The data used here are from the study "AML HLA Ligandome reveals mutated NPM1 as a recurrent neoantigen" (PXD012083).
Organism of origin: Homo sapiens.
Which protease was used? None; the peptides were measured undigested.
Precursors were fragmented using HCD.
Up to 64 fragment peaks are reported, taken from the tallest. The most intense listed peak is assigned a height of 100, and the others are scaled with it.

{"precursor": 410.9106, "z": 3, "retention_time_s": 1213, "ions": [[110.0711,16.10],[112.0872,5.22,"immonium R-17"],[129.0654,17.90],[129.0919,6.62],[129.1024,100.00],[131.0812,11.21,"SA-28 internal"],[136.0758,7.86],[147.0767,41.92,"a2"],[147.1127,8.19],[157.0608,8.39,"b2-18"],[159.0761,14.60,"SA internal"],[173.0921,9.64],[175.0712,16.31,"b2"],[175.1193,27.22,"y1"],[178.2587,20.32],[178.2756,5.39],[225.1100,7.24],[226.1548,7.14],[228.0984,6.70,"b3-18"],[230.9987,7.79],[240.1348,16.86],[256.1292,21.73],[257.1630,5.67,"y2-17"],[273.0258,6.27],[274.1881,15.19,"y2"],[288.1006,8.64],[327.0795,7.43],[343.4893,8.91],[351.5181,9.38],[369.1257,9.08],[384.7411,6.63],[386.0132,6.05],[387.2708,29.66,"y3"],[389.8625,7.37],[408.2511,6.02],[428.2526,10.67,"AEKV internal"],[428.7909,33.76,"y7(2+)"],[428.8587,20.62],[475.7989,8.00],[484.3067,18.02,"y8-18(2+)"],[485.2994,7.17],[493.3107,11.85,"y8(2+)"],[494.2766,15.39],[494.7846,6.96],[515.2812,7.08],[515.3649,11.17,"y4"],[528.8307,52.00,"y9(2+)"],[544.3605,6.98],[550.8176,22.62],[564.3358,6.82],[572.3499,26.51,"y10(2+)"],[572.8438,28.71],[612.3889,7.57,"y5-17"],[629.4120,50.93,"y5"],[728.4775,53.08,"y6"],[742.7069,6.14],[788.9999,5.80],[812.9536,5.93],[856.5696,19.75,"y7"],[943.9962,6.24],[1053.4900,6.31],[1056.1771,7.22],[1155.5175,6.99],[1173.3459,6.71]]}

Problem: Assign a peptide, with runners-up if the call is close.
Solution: SSAEKVNKIVR, probability 99%

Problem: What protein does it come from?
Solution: Guanine nucleotide exchange factor C9orf72 (C9orf72, Q96LT7), residues 239 to 249.